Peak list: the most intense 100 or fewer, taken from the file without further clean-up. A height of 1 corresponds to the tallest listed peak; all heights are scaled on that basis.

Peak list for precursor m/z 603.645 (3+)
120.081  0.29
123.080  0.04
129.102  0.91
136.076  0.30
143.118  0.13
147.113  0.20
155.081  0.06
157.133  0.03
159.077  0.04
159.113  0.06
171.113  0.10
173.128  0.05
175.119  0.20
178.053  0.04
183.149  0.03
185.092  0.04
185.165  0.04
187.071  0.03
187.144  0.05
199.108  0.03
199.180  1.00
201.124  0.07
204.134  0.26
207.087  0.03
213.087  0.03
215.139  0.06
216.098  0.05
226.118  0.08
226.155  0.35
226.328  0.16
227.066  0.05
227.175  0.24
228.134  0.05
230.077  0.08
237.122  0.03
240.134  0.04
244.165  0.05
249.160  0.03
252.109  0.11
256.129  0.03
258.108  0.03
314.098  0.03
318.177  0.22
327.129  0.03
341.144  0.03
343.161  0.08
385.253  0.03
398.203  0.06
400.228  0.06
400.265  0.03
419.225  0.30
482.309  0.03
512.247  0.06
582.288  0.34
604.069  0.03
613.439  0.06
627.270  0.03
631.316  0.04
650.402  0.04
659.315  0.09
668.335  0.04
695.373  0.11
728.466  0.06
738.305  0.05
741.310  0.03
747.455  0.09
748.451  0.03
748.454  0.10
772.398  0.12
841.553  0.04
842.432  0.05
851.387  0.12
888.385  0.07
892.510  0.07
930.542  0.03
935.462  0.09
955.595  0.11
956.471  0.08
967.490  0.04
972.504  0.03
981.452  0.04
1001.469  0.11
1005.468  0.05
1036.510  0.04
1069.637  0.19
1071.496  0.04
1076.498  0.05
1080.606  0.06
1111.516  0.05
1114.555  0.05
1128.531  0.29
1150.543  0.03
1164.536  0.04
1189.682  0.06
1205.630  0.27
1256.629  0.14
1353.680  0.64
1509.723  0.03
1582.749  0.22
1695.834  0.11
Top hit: ILGGDPKGDNFLYTNGK
ID confidence: 0.99
Next best: none found
Chemical formula: C81H125N21O26
Explained intensity: 63%
Bonds covered: 12 of 16
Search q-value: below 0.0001
Taxon: Rattus norvegicus
Order taken from the database: G3-D5, G8-N10
Fragment assignments: 147.113 = y1, 204.134 = y2, 318.177 = y3, 419.225 = y4, 582.288 = y5, 695.373 = y6, 842.432 = y7, 1128.531 = y10, 1256.629 = y11, 1353.680 = y12, 1582.749 = y15, 1695.834 = y16, 227.175 = b2, 967.490 = b10, 1114.555 = b11, 129.102 = y1-H2O, 668.335 = y12-H2O^2, 199.180 = a2, 143.118 = int LG-CO, 171.113 = int LG, 185.092 = int DP-CO, 213.087 = int DP, 216.098 = int TN, 226.155 = int PK, 228.134 = int LGG, 230.077 = int DN, 327.129 = int GGDP, 343.161 = int LGGD, 398.203 = int GDPK, 512.247 = int PKGDN, 659.315 = int PKGDNF, 120.081 = F immonium, 136.076 = Y immonium
Another precursor seems to contribute: HNNLDLVIIR, 2+, precursor 603.85. Ions: 175.119 = y1, 252.109 = b2, 613.439 = y5, 728.466 = y6, 841.553 = y7, 955.595 = y8, 1069.637 = y9

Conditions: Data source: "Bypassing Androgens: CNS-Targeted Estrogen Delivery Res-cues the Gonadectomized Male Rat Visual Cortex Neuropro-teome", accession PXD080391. Sample: Rattus norvegicus. Visual cortex homogenized in 8 M urea, reduced, alkylated, trypsin digested, C18 cleanup; nanoLC on PepMap Neo C18 with Orbitrap Exploris 480, positive mode, DDA (90 min gradient) and DIA (60 min, variable 8 m/z windows). Sample details: strain: Brown Norway; material: visual cortex; treatment: orchiectomy. For digestion, trypsin was used. Acquisition was done on Orbitrap Exploris 480.